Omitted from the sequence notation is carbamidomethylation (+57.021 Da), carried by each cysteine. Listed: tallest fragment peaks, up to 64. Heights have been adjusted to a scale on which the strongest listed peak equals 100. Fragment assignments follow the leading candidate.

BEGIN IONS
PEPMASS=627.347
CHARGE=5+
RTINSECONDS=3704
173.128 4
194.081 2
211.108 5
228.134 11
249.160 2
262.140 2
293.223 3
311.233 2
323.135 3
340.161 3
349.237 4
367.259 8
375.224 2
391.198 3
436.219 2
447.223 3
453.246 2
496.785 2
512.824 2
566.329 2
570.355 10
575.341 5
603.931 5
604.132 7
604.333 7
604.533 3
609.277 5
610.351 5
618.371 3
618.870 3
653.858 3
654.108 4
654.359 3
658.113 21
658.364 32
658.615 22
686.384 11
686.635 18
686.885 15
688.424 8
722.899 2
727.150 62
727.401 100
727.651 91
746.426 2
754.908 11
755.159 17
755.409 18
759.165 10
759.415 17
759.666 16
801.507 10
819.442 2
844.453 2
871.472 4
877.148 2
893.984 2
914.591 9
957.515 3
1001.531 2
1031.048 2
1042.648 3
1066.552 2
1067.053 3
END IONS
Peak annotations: y7 (746.426) | y9^2 +FV (496.785) | y23^3 (877.148) | b2 +VQ (228.134) | b3 +Y (391.198) | y6-17 (658.364) | b2-17 (211.108)
Sequence: VQYLPSWQRALRTEAIVEFVASGSRLR (confidence 60%) or something else (confidence 40%)

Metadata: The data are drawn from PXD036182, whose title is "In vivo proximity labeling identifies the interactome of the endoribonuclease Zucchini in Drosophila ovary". Material from Drosophila melanogaster was analysed. Sample details: material: ovary; genotype: transgenic Zucchini-TurboID; treatment: bait: Zucchini-TurboID; extract: streptavidin-enriched biotinylated peptides. Peptides were generated by digestion with trypsin. Instrument = Orbitrap Eclipse; fragmentation = HCD.